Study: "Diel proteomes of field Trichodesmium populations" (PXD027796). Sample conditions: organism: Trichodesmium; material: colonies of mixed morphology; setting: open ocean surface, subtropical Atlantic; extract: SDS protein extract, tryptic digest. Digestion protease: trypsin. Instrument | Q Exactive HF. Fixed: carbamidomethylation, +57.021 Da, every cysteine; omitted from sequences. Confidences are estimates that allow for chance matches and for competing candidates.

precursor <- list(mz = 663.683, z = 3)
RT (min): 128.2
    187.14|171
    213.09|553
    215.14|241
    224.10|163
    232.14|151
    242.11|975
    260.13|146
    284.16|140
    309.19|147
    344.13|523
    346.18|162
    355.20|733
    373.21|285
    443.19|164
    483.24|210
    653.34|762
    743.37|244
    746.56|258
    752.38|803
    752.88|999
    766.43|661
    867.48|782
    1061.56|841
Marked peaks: 232.14 y(2) +GR, 346.18 y(3) +N, 483.24 y(4) +H, 653.34 y(6) +AV, 766.43 y(7) +I, 867.48 y(8) +T, 1061.56 y(10) +GH, 752.38 y(14) 2+, 260.13 b(3) +AST, 373.21 b(4) +I, 743.37 y(14)-H2O 2+, 242.11 b(3)-H2O, 355.20 b(4)-H2O, 187.14 internal TI-CO, 213.09 internal PD, 215.14 internal TI, 344.13 internal PDM, 443.19 internal PDMV, 752.88 y(14) 2+ isotope
Rank 1: ASTIIPDMVGHTIAVHNGR
Match confidence: 99%
Mods: none | Molecular formula: C85H141N27O26S | Calculated monoisotopic mass: 1988.0262 Da | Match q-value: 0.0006 | Measured neutral mass: 1988.027 Da